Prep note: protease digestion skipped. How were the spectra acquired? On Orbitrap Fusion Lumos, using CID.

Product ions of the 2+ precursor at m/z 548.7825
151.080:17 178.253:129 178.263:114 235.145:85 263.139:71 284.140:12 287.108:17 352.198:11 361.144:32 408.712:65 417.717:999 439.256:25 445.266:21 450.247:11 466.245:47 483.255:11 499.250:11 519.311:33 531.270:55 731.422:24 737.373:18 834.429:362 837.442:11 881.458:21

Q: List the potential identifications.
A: VYPWTQRF (very strong, 99%)

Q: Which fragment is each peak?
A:
ion	m/z
a2	235.145
b2	263.139
int(PW)	284.140
y6-H2O++	408.712
y6++	417.717
y3	450.247
b7++	466.245
y7++	499.250
y5	737.373
y6	834.429

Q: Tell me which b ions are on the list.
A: b2 and b7.

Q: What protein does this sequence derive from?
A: Hemoglobin subunit delta (HBD, P02042), residues 35 to 42; number of other genes with the same peptide: 6.

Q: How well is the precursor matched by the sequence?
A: The theoretical m/z is 548.7824, which gives an error of +0.3 ppm.

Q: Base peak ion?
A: m/z 417.717 represents y6++, namely the last 6 residues (PWTQRF), charge 2+.